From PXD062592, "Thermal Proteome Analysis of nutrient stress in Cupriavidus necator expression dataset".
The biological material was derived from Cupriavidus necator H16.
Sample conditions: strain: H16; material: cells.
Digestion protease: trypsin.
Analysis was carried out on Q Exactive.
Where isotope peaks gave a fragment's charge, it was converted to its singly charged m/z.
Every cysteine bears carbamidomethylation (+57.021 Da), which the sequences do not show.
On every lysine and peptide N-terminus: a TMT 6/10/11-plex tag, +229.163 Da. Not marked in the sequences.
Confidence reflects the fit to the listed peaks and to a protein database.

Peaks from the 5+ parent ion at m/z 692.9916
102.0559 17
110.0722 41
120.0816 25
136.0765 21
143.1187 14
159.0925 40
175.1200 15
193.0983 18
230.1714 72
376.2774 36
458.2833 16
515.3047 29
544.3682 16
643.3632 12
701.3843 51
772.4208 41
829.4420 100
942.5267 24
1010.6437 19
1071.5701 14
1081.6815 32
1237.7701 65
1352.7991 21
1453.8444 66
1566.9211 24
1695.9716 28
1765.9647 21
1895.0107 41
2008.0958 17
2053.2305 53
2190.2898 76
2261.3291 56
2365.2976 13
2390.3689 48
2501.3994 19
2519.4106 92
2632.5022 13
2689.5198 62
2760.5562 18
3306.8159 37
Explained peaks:
- 376.2774: y1
- 1010.6437: y4
- 1081.6815: y5
- 1237.7701: y7
- 1352.7991: y8
- 1453.8444: y9
- 1566.9211: y10
- 1695.9716: y11
- 2053.2305: y12
- 2190.2898: y13
- 2261.3291: y14
- 2390.3689: y15
- 2519.4106: y16
- 2632.5022: y17
- 2689.5198: y18
- 2760.5562: y19
- 458.2833: b2
- 515.3047: b3
- 701.3843: b4
- 772.4208: b5
- 829.4420: b6
- 942.5267: b7
- 1071.5701: b8
- 1765.9647: b12
- 1895.0107: b13
- 2008.0958: b14
- 2501.3994: y16-H2O
- 102.0559: imm(E)
- 110.0722: imm(H)
- 136.0765: imm(Y)
- 159.0925: imm(W)
- 230.1714: whole tag
Candidate: VEGWAGIEEAHKEITDGVANYKK
Confidence in the match: 99%
Mods: only the fixed ones | Chemical formula: C145[13C]16H254N34[15N]4O45 | Theoretical neutral mass: 3459.9173 Da | Error: +1.2 ppm | Explained intensity: 90% | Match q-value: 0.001 | Taxon: Cupriavidus necator